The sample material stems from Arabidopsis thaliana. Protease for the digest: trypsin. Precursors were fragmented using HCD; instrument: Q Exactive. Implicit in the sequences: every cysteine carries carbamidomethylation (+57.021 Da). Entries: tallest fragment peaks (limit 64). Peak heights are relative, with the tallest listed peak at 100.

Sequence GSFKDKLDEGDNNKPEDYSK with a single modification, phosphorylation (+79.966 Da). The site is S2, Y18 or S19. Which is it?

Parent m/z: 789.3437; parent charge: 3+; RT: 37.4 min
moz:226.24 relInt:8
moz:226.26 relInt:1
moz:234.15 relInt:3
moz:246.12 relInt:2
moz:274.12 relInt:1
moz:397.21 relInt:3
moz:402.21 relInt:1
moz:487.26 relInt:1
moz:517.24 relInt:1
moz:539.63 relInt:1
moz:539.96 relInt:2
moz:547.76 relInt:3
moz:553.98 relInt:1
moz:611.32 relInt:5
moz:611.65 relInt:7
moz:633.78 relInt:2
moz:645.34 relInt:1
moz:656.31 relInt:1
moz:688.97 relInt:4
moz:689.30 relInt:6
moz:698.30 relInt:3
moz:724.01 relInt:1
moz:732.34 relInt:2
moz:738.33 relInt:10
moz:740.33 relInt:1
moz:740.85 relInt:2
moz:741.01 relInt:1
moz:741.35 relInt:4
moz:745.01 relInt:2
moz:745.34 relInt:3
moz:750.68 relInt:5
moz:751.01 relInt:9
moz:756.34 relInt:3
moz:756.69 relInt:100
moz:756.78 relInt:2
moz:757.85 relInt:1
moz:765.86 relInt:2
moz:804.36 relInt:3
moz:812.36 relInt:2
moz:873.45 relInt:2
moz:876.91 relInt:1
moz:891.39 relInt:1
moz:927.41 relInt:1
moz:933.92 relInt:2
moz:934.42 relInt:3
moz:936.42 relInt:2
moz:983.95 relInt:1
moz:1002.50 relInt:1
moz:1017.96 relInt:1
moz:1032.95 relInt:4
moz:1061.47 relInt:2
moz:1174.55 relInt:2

S2 is the modified position, so the peptide reads GS[Phospho]FKDKLDEGDNNKPEDYSK. A modification at S2 accounts for y9(2+) at 547.76, y12(2+) at 698.30 and y6 at 738.33, whereas one at Y18 does not. With the modification on S2 there is a fit to y9(2+) at 547.76, y12(2+) at 698.30 and y6 at 738.33; with it on S19 there is not.

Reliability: 0.99
Peak annotations:
234.15 → y2
274.12 → b3-H3PO4
397.21 → y3
402.21 → b4-H3PO4
517.24 → b5-H3PO4
547.76 → y9(2+)
633.78 → y11(2+)
645.34 → b6-H3PO4
689.30 → y12-H2O(2+)
698.30 → y12(2+)
738.33 → y6
756.69 → precursor-H3PO4(3+)
765.86 → b14-H3PO4(2+)
812.36 → y14(2+)
873.45 → b8-H3PO4
933.92 → y16(2+)
934.42 → y16(2+) 13C
936.42 → b17-H3PO4(2+)
1002.50 → b9-H3PO4
1017.96 → b18-H3PO4(2+)
1061.47 → b19-H3PO4(2+)
1174.55 → b11-H3PO4